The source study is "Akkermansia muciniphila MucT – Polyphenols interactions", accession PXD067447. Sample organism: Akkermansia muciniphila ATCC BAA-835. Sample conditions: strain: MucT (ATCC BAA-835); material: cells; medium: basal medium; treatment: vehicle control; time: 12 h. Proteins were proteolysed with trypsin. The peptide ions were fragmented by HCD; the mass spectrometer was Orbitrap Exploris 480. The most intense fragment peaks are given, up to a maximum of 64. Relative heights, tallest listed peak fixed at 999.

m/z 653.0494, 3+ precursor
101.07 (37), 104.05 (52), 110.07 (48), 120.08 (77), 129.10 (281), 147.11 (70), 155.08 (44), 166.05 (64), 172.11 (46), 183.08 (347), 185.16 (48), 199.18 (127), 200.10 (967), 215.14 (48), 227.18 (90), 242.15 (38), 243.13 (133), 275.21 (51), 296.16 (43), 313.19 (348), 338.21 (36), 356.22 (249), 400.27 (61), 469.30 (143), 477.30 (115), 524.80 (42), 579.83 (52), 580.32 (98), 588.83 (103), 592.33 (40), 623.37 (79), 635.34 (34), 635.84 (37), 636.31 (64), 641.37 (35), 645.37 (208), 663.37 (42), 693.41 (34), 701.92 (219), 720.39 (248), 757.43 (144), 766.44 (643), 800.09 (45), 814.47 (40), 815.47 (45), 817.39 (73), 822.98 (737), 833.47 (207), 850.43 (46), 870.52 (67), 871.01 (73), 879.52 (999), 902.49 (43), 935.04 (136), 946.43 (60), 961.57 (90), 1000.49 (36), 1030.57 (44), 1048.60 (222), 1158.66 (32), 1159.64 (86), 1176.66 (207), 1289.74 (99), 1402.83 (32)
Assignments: y1 +K 147.11 | y2 +K 275.21 | y4 +TT 477.30 | y5 +D 592.33 | y6 +A 663.37 | y7 +G 720.39 | y8 +L 833.47 | y9 +K 961.57 | y10 +S 1048.60 | y10²⁺ 524.80 | y11 +Q 1176.66 | y11²⁺ 588.83 | y12 +I 1289.74 | y12²⁺ 645.37 | y13 +L 1402.83 | y13²⁺ 701.92 | y14²⁺ +E 766.44 | y15²⁺ +I 822.98 | y16²⁺ +L 879.52 | b2 +AQ 200.10 | b3 +L 313.19 | y1-H2O 129.10 | y11-NH3 1159.64 | y11-H2O²⁺ 579.83 | y11-NH3²⁺ 580.32 | y14-H2O²⁺ 757.43 | y15-NH3²⁺ 814.47 | y16-H2O²⁺ 870.52 | y16-NH3²⁺ 871.01 | y17-NH3²⁺ 935.04 | b2-NH3 183.08 | b3-NH3 296.16 | a2 172.11 | int LI-CO 199.18 | int IE-CO 215.14 | int LI 227.18 | int QL 242.15 | int IE 243.13 | int LIE-H2O 338.21 | int LIE 356.22 | int LIEL 469.30 | immonium Q 101.07
Likeliest peptide: AQLIELIQSKLGADTTKK
Confidence: 0.99
Runners-up: none
Formula: C86H153N23O28
Precursor mass error: +0.4 ppm
Matched intensity: 88%
Bonds covered: 15 of 17
Organism: Akkermansia muciniphila